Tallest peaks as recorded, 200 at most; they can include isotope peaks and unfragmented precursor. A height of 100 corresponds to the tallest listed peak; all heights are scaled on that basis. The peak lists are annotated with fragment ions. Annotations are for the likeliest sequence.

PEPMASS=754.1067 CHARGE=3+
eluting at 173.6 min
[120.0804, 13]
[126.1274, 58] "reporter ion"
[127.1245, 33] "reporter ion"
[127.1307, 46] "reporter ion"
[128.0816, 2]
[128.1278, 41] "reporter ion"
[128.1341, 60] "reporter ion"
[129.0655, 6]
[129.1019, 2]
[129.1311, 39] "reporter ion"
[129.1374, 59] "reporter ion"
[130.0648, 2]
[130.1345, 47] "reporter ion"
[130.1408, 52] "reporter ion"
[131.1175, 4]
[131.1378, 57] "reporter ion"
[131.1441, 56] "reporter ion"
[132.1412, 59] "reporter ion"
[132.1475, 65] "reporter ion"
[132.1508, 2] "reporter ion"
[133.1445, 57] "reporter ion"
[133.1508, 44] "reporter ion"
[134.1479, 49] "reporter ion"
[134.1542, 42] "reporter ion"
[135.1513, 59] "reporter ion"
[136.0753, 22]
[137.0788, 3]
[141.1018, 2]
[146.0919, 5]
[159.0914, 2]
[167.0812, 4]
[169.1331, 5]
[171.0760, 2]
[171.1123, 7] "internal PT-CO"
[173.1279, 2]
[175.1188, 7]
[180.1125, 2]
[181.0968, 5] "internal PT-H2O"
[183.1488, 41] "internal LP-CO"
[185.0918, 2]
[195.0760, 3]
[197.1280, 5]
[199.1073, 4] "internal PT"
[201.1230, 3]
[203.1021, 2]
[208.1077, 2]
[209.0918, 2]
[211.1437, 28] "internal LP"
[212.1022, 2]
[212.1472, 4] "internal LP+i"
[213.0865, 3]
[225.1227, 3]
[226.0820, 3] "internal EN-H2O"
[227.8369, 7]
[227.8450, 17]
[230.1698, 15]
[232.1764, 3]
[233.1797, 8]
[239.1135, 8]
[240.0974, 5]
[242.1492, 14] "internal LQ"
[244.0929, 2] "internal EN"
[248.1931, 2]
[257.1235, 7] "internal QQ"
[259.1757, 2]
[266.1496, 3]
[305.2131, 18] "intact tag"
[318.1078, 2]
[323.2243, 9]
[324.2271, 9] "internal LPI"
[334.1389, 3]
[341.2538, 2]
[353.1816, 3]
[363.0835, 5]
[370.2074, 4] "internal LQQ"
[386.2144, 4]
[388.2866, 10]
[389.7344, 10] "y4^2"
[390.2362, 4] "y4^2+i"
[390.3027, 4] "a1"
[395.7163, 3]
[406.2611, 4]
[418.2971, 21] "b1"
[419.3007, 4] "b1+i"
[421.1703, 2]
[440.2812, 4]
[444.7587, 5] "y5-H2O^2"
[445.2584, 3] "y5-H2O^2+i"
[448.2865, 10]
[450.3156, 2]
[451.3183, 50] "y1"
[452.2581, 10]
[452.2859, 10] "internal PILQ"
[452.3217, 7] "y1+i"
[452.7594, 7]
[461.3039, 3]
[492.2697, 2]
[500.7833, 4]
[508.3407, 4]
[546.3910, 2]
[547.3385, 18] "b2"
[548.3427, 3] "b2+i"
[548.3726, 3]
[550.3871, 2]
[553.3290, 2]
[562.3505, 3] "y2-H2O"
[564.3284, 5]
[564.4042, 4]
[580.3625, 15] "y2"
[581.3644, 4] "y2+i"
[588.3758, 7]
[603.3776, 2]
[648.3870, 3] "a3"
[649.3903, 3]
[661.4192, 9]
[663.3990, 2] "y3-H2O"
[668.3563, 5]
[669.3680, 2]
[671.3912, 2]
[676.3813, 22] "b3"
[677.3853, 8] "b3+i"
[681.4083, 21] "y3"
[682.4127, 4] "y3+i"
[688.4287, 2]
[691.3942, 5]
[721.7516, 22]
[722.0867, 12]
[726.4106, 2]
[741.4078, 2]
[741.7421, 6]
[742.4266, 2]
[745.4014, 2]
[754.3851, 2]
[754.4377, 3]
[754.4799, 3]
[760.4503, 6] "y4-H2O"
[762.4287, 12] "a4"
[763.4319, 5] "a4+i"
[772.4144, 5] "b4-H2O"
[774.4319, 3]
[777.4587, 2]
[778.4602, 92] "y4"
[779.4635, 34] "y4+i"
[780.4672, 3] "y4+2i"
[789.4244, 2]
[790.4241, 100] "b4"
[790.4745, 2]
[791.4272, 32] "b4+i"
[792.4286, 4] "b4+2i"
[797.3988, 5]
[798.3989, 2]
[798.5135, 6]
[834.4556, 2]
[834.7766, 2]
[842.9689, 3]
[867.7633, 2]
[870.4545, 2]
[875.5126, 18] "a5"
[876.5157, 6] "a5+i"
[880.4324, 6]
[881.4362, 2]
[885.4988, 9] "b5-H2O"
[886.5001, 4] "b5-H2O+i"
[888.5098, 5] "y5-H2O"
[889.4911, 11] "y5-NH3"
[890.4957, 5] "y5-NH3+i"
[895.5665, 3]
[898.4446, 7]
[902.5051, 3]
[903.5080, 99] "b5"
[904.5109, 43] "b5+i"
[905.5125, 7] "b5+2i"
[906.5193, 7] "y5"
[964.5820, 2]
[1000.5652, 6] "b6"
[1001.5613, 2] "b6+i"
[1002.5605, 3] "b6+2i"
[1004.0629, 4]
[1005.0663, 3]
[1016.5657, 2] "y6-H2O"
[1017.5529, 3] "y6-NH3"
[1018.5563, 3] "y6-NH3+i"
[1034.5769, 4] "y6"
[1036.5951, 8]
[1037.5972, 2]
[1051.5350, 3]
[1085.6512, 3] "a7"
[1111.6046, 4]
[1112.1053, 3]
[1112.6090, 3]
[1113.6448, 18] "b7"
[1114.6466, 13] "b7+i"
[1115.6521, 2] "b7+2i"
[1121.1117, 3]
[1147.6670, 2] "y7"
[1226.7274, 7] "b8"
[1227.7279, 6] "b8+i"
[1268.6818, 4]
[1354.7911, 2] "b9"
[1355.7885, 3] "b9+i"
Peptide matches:
* [TMTpro]-LEENLPILQQPTEK[TMTpro] (99%)
Modifications: a TMTpro tag on the N-terminus and a TMTpro tag on K14
Theoretical neutral mass: 2259.2971 Da
Matched intensity: 80%
Bond coverage: 13 of 13
Source protein: Perilipin-3 (PLIN3, O60664)
Organism: Homo sapiens

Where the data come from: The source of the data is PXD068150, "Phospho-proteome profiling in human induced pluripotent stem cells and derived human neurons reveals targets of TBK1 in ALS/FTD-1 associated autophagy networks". The sample was sourced from Homo sapiens. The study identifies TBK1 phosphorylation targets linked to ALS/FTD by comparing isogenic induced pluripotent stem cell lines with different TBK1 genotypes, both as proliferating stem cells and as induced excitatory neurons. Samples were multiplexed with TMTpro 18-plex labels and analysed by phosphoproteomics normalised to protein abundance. enzyme=trypsin. Ions fragmented via HCD.